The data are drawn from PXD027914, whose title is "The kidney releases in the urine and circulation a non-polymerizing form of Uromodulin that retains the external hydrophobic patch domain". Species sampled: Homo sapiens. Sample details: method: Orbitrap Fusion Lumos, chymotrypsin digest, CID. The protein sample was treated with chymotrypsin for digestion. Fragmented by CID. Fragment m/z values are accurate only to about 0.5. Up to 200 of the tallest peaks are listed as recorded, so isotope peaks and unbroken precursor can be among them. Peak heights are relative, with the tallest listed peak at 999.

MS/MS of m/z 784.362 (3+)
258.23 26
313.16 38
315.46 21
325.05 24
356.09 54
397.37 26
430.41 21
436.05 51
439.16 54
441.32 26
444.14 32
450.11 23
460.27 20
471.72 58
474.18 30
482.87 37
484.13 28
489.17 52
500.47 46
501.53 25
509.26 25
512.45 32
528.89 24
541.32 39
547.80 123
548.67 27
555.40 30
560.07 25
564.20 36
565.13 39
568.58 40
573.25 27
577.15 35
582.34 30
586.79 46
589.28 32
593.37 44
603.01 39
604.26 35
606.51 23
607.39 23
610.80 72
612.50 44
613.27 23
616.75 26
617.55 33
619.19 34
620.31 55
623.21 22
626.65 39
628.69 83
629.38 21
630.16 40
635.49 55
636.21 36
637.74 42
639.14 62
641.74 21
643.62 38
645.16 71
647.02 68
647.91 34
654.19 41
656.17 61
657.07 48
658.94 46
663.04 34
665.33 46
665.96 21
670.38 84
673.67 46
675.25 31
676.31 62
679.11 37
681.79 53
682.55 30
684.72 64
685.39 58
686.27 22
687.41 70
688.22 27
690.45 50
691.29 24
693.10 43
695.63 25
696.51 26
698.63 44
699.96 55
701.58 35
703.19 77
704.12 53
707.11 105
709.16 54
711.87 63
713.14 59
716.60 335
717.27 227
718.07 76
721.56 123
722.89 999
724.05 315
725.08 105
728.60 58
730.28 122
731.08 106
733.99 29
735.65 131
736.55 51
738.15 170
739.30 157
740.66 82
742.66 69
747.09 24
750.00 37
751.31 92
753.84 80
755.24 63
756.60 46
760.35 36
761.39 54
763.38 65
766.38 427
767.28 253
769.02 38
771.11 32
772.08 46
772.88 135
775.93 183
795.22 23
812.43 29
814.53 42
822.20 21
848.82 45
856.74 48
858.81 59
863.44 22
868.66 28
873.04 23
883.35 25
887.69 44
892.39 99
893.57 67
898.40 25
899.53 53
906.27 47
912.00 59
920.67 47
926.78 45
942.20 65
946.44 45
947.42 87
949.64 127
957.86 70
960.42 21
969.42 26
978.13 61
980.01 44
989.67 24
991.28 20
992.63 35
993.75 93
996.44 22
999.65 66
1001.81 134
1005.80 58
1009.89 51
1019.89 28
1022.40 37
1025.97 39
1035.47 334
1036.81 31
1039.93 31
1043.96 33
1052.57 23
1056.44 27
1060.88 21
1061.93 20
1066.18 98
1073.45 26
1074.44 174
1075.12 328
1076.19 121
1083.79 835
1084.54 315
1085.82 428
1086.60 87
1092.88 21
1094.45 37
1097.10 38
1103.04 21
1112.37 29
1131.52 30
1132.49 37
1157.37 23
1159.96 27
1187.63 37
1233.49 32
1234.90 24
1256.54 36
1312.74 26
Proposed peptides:
1) GQPASISC(cam)RSSQSLVHSDGNTY [0.99]
Modified residues: carbamidomethylation on C8
Elemental formula: C95H151N31O37S
Monoisotopic mass: 2350.0608 Da
Intensity explained: 25%
Protein's organism: Homo sapiens
Order taken from the database: G1-Q2, P3-C8, R9-S11, Q12-L14, V15-D18, G19-T21
Peaks accounted for:
721.56	b14-H2O++
722.89	y20+++
730.28	b14++
775.93	y14++
892.39	y8+
893.57	y8+ M+1
949.64	b18++
1035.47	y19++ or b20++
1074.44	y10-H2O+ or y20-H2O++
1083.79	y20++
1085.82	b21++
1131.52	b11+